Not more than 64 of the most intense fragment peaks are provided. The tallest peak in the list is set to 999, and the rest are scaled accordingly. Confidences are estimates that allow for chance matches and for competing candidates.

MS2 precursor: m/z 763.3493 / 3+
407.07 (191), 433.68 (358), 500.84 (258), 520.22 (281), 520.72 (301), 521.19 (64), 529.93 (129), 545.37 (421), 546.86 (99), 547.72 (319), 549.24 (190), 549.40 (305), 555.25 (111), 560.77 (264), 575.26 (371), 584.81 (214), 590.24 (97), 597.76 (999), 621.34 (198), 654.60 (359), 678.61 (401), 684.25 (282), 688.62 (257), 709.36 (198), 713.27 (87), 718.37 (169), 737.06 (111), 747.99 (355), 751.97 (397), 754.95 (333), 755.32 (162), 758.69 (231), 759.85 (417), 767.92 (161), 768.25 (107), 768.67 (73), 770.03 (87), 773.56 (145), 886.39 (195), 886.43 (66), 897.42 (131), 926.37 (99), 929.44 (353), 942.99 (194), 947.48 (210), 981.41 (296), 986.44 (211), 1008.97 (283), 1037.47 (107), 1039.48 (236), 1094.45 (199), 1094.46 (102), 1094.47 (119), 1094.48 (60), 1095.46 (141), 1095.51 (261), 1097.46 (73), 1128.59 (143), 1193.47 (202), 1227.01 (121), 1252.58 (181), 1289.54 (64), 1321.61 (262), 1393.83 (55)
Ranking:
1) HVDK(+114.04)MQNAGVGGPEEDSEFK - 0.90
PTMs: a diglycine remnant of ubiquitin on K4; Theoretical neutral mass: 2287.0175 Da; Precursor error: +3.7 ppm; Intensity explained: 22%; Backbone bonds with an ion: 7 of 19; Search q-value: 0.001
Ions assigned:
mz,ion
1037.47,y9
1094.45,y10
547.72,y10^2+
1193.47,y11
1321.61,y13
718.37,y14^2+
1095.51,b9
654.60,b12^2+
767.92,b14^2+
597.76,b10^2+ or y11^2+

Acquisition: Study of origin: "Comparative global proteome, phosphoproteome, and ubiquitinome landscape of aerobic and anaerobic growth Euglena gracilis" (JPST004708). The sample under study is from Euglena gracilis. The sample: strain: NIES-48; material: cells; treatment: aerobic; medium: nitrogen-free modified Cramer-Myers medium pH 3.5; extract: K-epsilon-GG ubiquitin remnant peptide enrichment; method: timsTOF HT, 60 min gradient, DDA. Proteolytic enzyme: trypsin. Fragment masses are of low resolution, good to about 0.5 m/z.